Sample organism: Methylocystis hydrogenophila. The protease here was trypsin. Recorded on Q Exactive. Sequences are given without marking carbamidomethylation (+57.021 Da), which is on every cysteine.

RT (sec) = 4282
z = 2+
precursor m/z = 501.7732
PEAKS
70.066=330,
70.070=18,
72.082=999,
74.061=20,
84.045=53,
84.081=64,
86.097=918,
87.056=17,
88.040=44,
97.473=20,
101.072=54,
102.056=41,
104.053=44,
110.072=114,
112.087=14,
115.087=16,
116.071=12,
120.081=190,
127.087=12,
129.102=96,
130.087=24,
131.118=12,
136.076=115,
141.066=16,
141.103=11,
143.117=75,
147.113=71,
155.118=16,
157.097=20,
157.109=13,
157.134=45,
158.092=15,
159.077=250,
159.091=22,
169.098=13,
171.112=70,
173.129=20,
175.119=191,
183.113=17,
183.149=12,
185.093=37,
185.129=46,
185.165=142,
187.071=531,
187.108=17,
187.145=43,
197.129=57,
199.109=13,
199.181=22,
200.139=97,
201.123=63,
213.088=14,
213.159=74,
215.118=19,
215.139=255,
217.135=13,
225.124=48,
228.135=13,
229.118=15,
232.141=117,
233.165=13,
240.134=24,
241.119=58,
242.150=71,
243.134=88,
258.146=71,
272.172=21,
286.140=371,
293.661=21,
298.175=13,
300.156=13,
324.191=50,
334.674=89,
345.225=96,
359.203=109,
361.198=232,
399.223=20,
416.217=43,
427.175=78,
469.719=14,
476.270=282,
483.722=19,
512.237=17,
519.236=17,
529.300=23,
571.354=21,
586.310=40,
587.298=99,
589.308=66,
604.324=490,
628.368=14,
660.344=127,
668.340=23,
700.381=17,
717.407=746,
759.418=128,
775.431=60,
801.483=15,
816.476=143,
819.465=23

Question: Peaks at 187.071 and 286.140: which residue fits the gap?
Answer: It works out to 99.069, which fits valine (V) (residue mass 99.068).

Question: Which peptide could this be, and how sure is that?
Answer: DAVLQMLGR
Chance of being right: 0.99

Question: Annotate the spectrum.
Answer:
  72.082 imm V
  84.045 imm Q-NH3
  86.097 imm L/I
  88.040 a1
  101.072 imm Q
  104.053 imm M
  112.087 imm R-NH3
  143.117 internal AV-CO
  157.109 y1-H2O
  158.092 y1-NH3
  159.077 a2
  171.112 internal AV
  175.119 y1
  185.165 internal VL-CO
  187.071 b2
  213.159 internal VL
  232.141 y2
  242.150 internal LQ
  258.146 a3
  286.140 b3
  345.225 y3
  399.223 b4
  476.270 y4
  587.298 y5-NH3
  604.324 y5
  700.381 y6-NH3
  717.407 y6
  816.476 y7

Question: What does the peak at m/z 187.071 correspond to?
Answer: Ion b2 is the peak at m/z 187.071: the first 2 residues (DA), charge 1+.

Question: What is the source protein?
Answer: Prephenate/arogenate dehydrogenase family protein (F7D13_14605, A0ABX6EMK7, Methylocystis rosea), residues 246 to 254 (shared; other genes: 1).